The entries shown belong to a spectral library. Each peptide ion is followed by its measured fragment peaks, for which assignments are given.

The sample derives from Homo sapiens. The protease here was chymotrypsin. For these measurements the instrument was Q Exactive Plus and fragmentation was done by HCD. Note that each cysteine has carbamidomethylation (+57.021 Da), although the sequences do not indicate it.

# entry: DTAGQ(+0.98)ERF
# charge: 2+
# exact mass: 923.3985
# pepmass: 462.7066
#m/z (Th)	Abund [%]	label
101.071	2	internal-AG-CO
102.055	2	E immonium
110.071	2
111.056	1
120.081	4	F immonium
126.055	3
129.066	4	internal-AG
129.102	7
132.101	1
136.076	1
144.065	25
145.097	4	internal-TA-CO
149.044	5
153.065	1
155.081	2	internal-TA-H2O
166.085	1	y_1
167.055	13
171.076	5
173.055	2
173.092	3	internal-TA
178.053	4
182.082	1
187.071	2	internal-GQ(+0.98)
189.086	37	a_2
198.088	2
199.071	30	b_2-H2O
210.025	5
217.081	17	b_2
223.063	7
225.043	4
225.086	1
237.135	1
240.097	1
242.113	4
245.100	1
258.108	2	internal-AGQ(+0.98)
269.125	2
270.107	10	b_3-H2O
288.117	1	b_3
291.595	1
299.060	5
302.939	1
304.160	2
322.186	4	y_2
327.128	1	b_4-H2O
341.016	11
342.996	2
345.138	2	b_4
355.070	2
359.027	100
429.088	30
430.695	2
445.118	3
451.229	18	y_3
453.696	2	precursor-H2O(2+)
490.224	3
543.245	2
561.259	6
580.271	7	y_4
619.287	2	y_5-H2O
637.294	50	y_5
681.676	1
682.338	1
708.329	59	y_6
Confidence: near certain

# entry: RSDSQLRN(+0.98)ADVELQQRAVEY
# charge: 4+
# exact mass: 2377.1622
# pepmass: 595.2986
#m/z (Th)	Abund [%]	label
101.071	7	Q immonium
102.055	24	E immonium
110.072	9
119.049	7
120.081	20
129.102	40
132.102	10
136.076	100	Y immonium
159.077	7
165.055	51
166.086	16
171.113	8	internal-AV
182.081	88	y_1
185.092	7
201.086	7
201.123	8
210.025	11
215.139	9	internal-EL-CO
242.150	9	internal-QL
243.134	18	internal-EL
245.186	15
247.108	25
263.139	7
272.160	7
293.113	50	y_2-H2O
299.135	10
343.196	9
359.163	10	b_3
364.150	7
365.154	12
412.219	17
422.224	7	b_7(2+)
430.232	12
431.231	26
472.250	12
479.738	90	b_8(2+)
489.269	7
520.759	8
529.763	19
537.291	8
537.796	64
572.769	68	b_10(2+)
577.297	20
586.307	14
622.304	26	b_11(2+)
633.320	27	b_16(3+)
647.670	15
656.999	30	b_17(3+)
672.826	14
680.690	41
686.825	78	b_12(2+)
690.022	46	b_18(3+)
723.706	22
727.366	7
733.036	85	b_19(3+)
743.366	14	b_13(2+)
762.408	7
765.389	19	y_6
847.341	32
893.445	13	y_7
929.467	7
946.409	50
1059.497	10	y_18-NH3(2+)
1239.635	11
Confidence: very likely

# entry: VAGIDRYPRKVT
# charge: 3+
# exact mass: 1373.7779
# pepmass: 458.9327
#m/z (Th)	Abund [%]	label
102.054	2	y_1-H2O
104.052	3
110.070	2
115.085	1
120.066	2	y_1
120.080	2
129.101	9
131.080	2
132.100	2
136.076	9	Y immonium
143.118	23	a_2
157.061	3
165.053	7
165.068	2
171.113	10	b_2
175.071	3
182.081	9
185.164	3
201.121	1	y_2-H2O
203.066	3
210.025	2
301.684	2
319.707	3
320.674	3
352.673	7
465.250	1
474.218	2
474.720	2
483.760	2
493.788	1
494.275	4
517.791	2	y_8(2+)
529.303	3
534.803	1
540.250	1
543.318	2
547.786	2
552.319	4
570.321	2	b_10-NH3(2+)
571.843	5
572.353	2
574.334	2	y_9(2+)
578.833	6	b_10(2+)
584.313	2
587.836	6
593.846	2
594.333	5	b_6-H2O
598.313	1
600.382	1	y_5
601.335	1
602.843	71	y_10(2+)
607.363	6
614.368	1
629.356	5	y_11-H2O(2+)
629.850	7	y_11-NH3(2+)
632.311	2
637.372	3
638.362	100	y_11(2+)
640.343	3
643.352	1
684.339	2
704.337	4
714.357	5
763.443	1	y_6
Confidence: near certain